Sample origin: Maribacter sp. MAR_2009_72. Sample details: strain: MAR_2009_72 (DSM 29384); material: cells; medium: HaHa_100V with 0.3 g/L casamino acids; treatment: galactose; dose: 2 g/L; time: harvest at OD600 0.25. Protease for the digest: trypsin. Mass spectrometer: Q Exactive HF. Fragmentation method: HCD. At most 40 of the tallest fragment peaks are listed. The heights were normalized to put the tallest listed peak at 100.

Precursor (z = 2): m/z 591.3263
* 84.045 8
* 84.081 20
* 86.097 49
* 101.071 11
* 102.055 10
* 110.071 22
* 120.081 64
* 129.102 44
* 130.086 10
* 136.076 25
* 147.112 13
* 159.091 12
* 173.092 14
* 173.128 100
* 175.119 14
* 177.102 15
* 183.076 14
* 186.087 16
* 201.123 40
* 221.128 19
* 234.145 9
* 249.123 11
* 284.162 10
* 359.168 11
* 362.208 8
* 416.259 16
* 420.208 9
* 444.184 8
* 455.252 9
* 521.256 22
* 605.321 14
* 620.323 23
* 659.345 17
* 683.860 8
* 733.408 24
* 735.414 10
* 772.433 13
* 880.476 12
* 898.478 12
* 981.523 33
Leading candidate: TVTFLVTGESK
Confidence: very strong
Other candidates: none found
Modified residues: none
Theoretical neutral mass: 1180.6340 Da
Error: +3.5 ppm
Bonds covered: 8 of 10
Matched peaks: 147.112 y1, 234.145 y2, 420.208 y4, 521.256 y5, 620.323 y6, 733.408 y7, 880.476 y8, 981.523 y9, 201.123 b2, 129.102 y1-H2O, 130.086 y1-NH3, 284.162 b3-H2O, 173.128 a2, 221.128 int TF-CO, 249.123 int TF, 362.208 int TFL, 84.045 immonium E-H2O, 84.081 immonium K-NH3, 86.097 immonium L/I, 102.055 immonium E, 120.081 immonium F